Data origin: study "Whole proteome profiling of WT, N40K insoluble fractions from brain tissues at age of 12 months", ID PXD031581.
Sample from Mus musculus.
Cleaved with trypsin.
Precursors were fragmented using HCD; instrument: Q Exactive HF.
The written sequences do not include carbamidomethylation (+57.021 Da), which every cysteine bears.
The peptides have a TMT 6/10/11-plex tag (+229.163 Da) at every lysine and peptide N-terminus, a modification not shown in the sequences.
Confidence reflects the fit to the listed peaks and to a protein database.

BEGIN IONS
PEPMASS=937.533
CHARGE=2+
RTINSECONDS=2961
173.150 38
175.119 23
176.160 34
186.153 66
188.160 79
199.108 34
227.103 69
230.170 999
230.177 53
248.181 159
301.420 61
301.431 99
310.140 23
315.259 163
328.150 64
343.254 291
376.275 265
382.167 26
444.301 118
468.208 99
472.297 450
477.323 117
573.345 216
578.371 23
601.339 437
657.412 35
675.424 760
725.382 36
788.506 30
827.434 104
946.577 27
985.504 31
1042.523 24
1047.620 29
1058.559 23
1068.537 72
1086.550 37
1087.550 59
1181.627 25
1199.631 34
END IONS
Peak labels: internal-PT (199.11) | internal-EP (227.10) | tag ion (230.17) | internal-PET-H2O (310.14) | a1 (315.26) | internal-PET (328.15) | b1 (343.25) | y1 (376.28) | a2 (444.30) | b2 (472.30) | y2 (477.32) | a3 (573.35) | y3 (578.37) | b3 (601.34) | y4-H2O (657.41) | y4 (675.42) | y5 (788.51) | b5 (827.43) | y7 (946.58) | b7 (985.50) | y8 (1047.62) | a8 (1058.56) | b8-H2O (1068.54) | b8 (1086.55) | b9-H2O (1181.63) | b9 (1199.63)
Best match: LEEPETGTIPTTK (0.99)
PTMs: only the fixed ones
Theoretical neutral mass: 1873.0450 Da
Bond coverage: 11 of 12
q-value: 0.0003
Species: Mus musculus